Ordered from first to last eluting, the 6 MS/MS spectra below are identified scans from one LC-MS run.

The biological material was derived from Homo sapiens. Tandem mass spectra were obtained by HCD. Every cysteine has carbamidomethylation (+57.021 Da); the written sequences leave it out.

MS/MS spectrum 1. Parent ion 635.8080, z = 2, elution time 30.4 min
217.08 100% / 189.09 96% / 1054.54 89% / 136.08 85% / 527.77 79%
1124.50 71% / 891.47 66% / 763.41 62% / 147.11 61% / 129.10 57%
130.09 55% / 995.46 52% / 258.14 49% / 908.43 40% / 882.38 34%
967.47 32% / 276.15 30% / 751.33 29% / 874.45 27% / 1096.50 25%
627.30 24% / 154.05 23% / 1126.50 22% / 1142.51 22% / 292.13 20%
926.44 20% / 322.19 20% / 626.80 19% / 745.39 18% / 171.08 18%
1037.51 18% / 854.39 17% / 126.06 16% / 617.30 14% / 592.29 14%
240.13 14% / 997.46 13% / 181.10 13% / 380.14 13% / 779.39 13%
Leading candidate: SEYQSRMLEK
Chance of being right: 99%
Calculated mass: 1269.6023 Da | Intensity explained: 80% | Neutral mass: 1269.601 Da
Fragment assignments: b2 217.08, a2 189.09, y8 1054.54, imm. Y 136.08, y8 2+ 527.77, b9 1124.50, y7 891.47, y6 763.41, y1 147.11, y1-H2O 129.10, y1-NH3 130.09, b8 995.46, y2-H2O 258.14, b7 882.38, a8 967.47, y2 276.15, b6 751.33, y7-NH3 874.45, prec-H2O 2+ M+1 627.30, internal YQ 292.13, prec-H2O 2+ 626.80, y8-NH3 1037.51, a7 854.39, y9 2+ 592.29, b3 380.14

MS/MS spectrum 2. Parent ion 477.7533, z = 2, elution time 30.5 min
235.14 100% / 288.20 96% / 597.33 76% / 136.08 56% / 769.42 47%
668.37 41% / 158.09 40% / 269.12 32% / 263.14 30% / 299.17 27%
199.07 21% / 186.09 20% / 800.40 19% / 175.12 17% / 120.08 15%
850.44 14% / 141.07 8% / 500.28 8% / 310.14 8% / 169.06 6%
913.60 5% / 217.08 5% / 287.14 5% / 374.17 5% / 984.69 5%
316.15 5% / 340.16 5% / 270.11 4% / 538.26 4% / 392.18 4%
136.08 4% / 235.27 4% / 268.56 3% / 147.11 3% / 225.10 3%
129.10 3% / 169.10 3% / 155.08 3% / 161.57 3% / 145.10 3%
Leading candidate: NATAPPDLR
Chance of being right: 99%
Calculated mass: 953.4930 Da | Intensity explained: 57% | Neutral mass: 953.492 Da
Fragment assignments: y2 288.20, y5 597.33, y7 769.42, y6 668.37, a2 158.09, b3-H2O 269.12, y5 2+ 299.17, b2 186.09, y1 175.12, y4 500.28, internal PPD 310.14, b2-NH3 169.06, b3 287.14, b4-H2O 340.16, b3-NH3 270.11, internal AP 169.10

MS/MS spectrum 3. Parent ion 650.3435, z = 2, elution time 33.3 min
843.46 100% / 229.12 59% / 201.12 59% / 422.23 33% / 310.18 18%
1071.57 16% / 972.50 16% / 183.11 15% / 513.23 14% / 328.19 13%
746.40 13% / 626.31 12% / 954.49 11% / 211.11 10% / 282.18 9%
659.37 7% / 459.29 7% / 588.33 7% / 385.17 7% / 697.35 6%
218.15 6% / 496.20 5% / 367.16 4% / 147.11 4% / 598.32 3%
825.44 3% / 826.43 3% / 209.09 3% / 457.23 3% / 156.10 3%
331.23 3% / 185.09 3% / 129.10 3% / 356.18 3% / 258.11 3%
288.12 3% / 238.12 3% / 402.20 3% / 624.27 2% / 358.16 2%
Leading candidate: EVVEPSAEQIAK
Chance of being right: 99%
Calculated mass: 1298.6718 Da | Intensity explained: 88% | Neutral mass: 1298.672 Da
Fragment assignments: y8 843.46, b2 229.12, a2 201.12, y8 2+ 422.23, b3-H2O 310.18, y10 1071.57, y9 972.50, internal PSAEQ 513.23, b3 328.19, y7 746.40, internal PSAEQI 626.31, y9-H2O 954.49, b2-H2O 211.11, y6 659.37, y4 459.29, y5 588.33, internal EPSA 385.17, y2 218.15, y1 147.11, y8-H2O 825.44, y8-NH3 826.43, b4 457.23, y3 331.23, internal PS 185.09, y1-H2O 129.10, internal EQ 258.11, internal SAE 288.12

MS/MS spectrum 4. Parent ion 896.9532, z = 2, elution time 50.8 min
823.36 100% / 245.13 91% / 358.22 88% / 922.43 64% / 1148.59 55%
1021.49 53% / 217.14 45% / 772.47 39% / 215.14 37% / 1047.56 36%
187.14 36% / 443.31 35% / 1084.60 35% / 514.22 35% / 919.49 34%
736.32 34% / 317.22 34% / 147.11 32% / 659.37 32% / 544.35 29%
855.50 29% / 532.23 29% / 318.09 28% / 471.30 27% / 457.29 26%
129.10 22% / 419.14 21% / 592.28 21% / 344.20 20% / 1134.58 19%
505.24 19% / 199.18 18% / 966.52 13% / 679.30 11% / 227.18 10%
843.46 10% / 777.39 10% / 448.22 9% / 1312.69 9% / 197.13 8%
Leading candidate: ITSDDLTQM[Oxidation]LDNLGLK
Chance of being right: 99%
Calculated mass: 1791.8924 Da | Intensity explained: 44% | Neutral mass: 1791.892 Da
Fragment assignments: y10 1148.59, y7 772.47, b2 215.14, y9 1047.56, a2 187.14, y10-CH4SO 1084.60, b5-H2O 514.22, y8 919.49, y3 317.22, y1 147.11, y6 659.37, y5 544.35, y8-CH4SO 855.50, b5 532.23, internal SDD 318.09, y1-H2O 129.10, internal TSDD 419.14, b2-H2O 197.13

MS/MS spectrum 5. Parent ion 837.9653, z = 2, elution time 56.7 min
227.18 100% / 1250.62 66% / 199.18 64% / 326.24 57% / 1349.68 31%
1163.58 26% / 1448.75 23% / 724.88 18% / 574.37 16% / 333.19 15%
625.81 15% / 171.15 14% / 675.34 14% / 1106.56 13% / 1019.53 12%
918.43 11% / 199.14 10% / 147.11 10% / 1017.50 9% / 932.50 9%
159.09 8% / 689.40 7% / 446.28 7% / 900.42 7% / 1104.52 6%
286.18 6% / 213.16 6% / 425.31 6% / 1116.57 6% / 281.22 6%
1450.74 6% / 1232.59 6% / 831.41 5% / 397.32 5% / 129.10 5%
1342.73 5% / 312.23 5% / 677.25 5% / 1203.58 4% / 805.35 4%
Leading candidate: IIVVSGSSGWDKLWK
Chance of being right: 99%
Calculated mass: 1673.9141 Da | Intensity explained: 89% | Neutral mass: 1673.916 Da
Fragment assignments: b2 227.18, y11 1250.62, a2 199.18, b3 326.24, y12 1349.68, y10 1163.58, y13 1448.75, y13 2+ 724.88, y4 574.37, y2 333.19, y11 2+ 625.81, internal VV-CO 171.15, y12 2+ 675.34, y9 1106.56, y8 1019.53, internal VV 199.14, y1 147.11, y7 932.50, imm. W 159.09, y5 689.40, y3 446.28, internal VVS 286.18, internal IV 213.16, b4 425.31, a4 397.32, y1-H2O 129.10, b13 1342.73, internal IVV 312.23

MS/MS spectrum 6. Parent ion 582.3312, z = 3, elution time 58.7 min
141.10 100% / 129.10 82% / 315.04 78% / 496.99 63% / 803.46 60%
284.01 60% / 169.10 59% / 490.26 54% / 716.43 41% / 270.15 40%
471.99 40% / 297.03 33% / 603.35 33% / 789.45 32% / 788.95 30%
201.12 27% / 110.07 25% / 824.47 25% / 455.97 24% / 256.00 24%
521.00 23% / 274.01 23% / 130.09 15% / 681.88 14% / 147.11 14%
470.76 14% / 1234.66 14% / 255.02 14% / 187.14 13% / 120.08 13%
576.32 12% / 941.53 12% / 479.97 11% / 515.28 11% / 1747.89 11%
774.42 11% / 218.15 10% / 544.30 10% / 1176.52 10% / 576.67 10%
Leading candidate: PATLKFFHSLLGTNAK
Chance of being right: 99%
Calculated mass: 1743.9672 Da | Intensity explained: 61% | Neutral mass: 1743.972 Da
Fragment assignments: a2 141.10, y1-H2O 129.10, y8 803.46, b2 169.10, y5 490.26, y7 716.43, b3 270.15, y6 603.35, y14 2+ M+1 789.45, y14 2+ 788.95, y2-NH3 201.12, imm. H 110.07, y15 2+ 824.47, y1-NH3 130.09, y12 2+ 681.88, y1 147.11, y9 2+ 470.76, y11 1234.66, imm. F 120.08, prec-H2O 3+ 576.32, b9 2+ 515.28, y2 218.15, y10 2+ 544.30